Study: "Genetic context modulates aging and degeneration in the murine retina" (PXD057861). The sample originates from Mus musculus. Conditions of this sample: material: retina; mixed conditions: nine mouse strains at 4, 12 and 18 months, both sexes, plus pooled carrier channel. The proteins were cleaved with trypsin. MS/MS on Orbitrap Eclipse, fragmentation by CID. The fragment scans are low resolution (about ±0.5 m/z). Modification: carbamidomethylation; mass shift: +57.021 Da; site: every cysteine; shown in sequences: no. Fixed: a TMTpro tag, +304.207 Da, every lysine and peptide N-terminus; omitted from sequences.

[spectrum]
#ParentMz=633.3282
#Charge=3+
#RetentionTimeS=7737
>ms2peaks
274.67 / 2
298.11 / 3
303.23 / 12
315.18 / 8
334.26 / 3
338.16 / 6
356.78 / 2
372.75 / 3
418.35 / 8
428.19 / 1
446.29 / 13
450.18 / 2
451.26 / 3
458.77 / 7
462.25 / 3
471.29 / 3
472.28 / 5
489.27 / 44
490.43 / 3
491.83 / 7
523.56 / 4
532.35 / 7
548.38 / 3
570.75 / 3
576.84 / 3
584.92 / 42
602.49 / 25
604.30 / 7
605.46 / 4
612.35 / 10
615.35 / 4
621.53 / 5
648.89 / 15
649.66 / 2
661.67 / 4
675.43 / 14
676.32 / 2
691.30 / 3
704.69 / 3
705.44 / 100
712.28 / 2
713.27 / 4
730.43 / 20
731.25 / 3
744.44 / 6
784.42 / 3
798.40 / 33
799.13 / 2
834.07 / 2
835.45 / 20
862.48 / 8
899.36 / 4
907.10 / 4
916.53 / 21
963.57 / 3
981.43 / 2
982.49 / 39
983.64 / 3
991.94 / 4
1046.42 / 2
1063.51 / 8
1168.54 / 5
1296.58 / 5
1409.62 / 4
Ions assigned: y2+ (303.23) | b1+ (418.35) | y6++ (458.77) | y3-H2O+ (471.29) | y3-NH3+ (472.28) | y3+ (489.27) | y3+ isotope (490.43) | b6++ (491.83) | y7++ (532.35) | b7++ (584.92) | y4+ (602.49) | b3+ (604.30) | y8++ (612.35) | b8++ (648.89) | b4+ (675.43) | b4+ isotope (676.32) | b9++ (705.44) | y5+ (730.43) | y5+ isotope (731.25) | b10++ (798.40) | b5+ (835.45) | b11++ (862.48) | y6+ (916.53) | b6+ (982.49) | b6+ isotope (983.64) | y7+ (1063.51) | b7+ (1168.54) | b8+ (1296.58) | b9+ (1409.62)
First choice: LDAACFWQIWQR (0.99)
Modified residues: only the fixed ones
Calculated monoisotopic mass: 1896.9630 Da
Mass error: -0.1 ppm
Intensity explained: 79%
From protein: Secretagogin (Scgn, Q91WD9)
Species: Mus musculus
Observed mass: 1896.963 Da
Residues whose order the peaks leave open: D2-A3